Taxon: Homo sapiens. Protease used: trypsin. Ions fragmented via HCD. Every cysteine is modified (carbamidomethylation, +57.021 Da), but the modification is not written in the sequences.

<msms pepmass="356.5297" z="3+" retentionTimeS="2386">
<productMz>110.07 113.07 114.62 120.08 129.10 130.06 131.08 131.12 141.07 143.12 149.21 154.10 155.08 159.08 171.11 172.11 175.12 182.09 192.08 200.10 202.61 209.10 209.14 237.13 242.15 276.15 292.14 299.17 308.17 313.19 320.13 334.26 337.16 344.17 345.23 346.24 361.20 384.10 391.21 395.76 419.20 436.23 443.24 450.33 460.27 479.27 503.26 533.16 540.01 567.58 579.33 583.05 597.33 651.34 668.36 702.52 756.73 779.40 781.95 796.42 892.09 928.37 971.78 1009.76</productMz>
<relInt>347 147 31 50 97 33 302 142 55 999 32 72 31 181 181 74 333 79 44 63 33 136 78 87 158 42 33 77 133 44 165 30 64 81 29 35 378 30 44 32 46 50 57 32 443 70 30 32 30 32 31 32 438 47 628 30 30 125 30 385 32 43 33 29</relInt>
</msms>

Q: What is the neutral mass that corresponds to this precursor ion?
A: 1066.567 Da. Working: subtract the proton mass 1.00728 from the m/z, then multiply by 3.

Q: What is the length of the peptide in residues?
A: It contains 9 residues.

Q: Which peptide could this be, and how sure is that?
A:
- TGLQAHVWR: 0.99

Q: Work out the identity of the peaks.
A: internal GL-CO at 143.12 | y5+ at 668.36 | y3+ at 460.27 | y4+ at 597.33 | y6+ at 796.42 | y2+ at 361.20 | imm H at 110.07 | y1+ at 175.12 | a2+ at 131.08 | b2+ at 159.08 | internal GL at 171.11 | internal LQ at 242.15 | internal AH at 209.10 | internal AHV at 308.17 | y6-NH3+ at 779.40 | internal HV at 237.13 | y2-NH3+ at 344.17 | internal HV-CO at 209.14 | internal GLQ at 299.17 | internal QA-CO at 172.11 | internal QAH at 337.16 | internal QA at 200.10 | y3-NH3+ at 443.24 | b2-H2O+ at 141.07 | internal QAHV at 436.23 | y5-NH3+ at 651.34 | internal LQA at 313.19